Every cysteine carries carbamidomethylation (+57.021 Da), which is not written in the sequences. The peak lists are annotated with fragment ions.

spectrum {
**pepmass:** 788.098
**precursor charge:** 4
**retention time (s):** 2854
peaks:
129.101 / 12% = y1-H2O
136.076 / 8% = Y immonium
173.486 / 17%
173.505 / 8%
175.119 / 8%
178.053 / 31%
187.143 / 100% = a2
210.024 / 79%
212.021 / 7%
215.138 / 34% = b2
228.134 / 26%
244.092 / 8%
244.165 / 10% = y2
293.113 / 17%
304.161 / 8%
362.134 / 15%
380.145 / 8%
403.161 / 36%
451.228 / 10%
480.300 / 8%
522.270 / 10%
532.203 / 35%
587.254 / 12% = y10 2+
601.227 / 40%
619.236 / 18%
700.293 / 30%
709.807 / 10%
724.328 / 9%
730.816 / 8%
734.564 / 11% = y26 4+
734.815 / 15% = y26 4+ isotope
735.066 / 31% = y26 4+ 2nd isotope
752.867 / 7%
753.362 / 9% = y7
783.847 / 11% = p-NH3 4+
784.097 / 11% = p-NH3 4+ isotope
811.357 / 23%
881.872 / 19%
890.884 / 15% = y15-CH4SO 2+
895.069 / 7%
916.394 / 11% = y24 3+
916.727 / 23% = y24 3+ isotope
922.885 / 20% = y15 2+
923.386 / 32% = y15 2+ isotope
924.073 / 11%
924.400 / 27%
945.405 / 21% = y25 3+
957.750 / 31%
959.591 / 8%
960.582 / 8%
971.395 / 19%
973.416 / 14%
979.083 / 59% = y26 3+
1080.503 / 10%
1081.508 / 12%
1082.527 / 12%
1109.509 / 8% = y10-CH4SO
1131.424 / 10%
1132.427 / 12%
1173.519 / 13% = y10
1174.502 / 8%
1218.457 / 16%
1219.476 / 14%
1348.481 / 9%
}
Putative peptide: TLTSGGHAEHEGKPYCNHPCYSAM(ox)FGPK (strong)
Molecular formula: C135H197N39O43S3
Theoretical neutral mass: 3148.3590 Da
Intensity explained: 39%
Backbone bonds with an ion: 7 of 27
Precursor neutral mass: 3148.363 Da
Order not shown by the fragments: T1-L2, G5-K13, P14-H18, P19-Y21, S22-G26, P27-K28
Apparently also in the isolation window: LNESCCSSDAFER [z=2] - y1 175.119; b2 228.134; y2 304.161; y3 451.228; y4 522.270; y6 724.328; y7 811.357; y8 971.395; y9 1131.424; y10 1218.457

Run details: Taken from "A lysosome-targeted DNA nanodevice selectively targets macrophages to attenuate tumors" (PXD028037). The sample was prepared from Mus musculus. Cells lysed in 4% sodium deoxycholate, reduced with DTT, alkylated with iodoacetamide, trypsin digested overnight, SDC removed by TFA precipitation, desalted on Oasis HLB µElution plate; LC-MS/MS on Orbitrap Fusion Lumos. Enzymatic digestion was performed using trypsin. The measurements used Orbitrap Fusion Lumos as the mass spectrometer and HCD for fragmentation.